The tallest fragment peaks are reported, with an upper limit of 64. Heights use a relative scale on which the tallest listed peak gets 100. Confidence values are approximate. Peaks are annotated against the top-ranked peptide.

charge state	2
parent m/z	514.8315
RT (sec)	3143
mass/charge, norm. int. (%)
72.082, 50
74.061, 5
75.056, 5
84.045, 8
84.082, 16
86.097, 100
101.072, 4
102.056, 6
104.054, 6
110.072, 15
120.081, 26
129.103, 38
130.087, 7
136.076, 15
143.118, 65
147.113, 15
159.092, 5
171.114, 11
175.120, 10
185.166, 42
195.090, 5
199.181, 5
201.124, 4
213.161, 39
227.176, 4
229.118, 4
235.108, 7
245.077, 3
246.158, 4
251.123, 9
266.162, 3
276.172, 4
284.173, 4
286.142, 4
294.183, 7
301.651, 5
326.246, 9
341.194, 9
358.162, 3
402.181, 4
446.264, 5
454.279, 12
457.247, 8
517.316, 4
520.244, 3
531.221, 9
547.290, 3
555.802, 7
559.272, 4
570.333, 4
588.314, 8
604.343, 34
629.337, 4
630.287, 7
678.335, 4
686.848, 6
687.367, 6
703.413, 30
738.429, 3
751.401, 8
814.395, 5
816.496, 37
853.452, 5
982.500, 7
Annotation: y1 +R 175.120, y4 +TLQ 517.316, y5 +S 604.343, y6 +V 703.413, y7 +L 816.496, b2 +VL 213.161, b3 +L 326.246, a2 185.166, LL-CO internal 199.181, LL internal 227.176, imm(V) 72.082, imm(T) 74.061, imm(Q-NH3) 84.045, imm(L/I) 86.097, imm(Q) 101.072
Candidate: VLLVSTLQR (prob. 0.98)
Calculated monoisotopic mass: 1027.6390 Da; Error: +9.2 ppm; Matched intensity: 47%; Backbone bonds with an ion: 5 of 8; From protein: Tectonin beta-propeller repeat-containing protein 2 (TECPR2, O15040); Neutral mass: 1027.648 Da

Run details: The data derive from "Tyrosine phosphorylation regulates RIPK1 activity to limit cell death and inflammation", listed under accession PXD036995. In terms of species, the sample is from Homo sapiens. The study asks how tyrosine phosphorylation of RIPK1 regulates TNF-induced cell death and inflammation. For the proteomics part, Flag-tagged human RIPK1 was overexpressed in HEK293T cells and immunoprecipitated to identify associated proteins, including candidate kinases, by LC-MS/MS of excised gel bands. The sample: strain: HEK293T; material: cells; genotype: overexpression of Flag-tagged human RIPK1; treatment: anti-Flag pull-down of Flag-RIPK1; extract: anti-Flag immunoprecipitate, in-gel tryptic digest. Enzyme: trypsin. The instrument in this experiment was Orbitrap Fusion; ions were fragmented by HCD.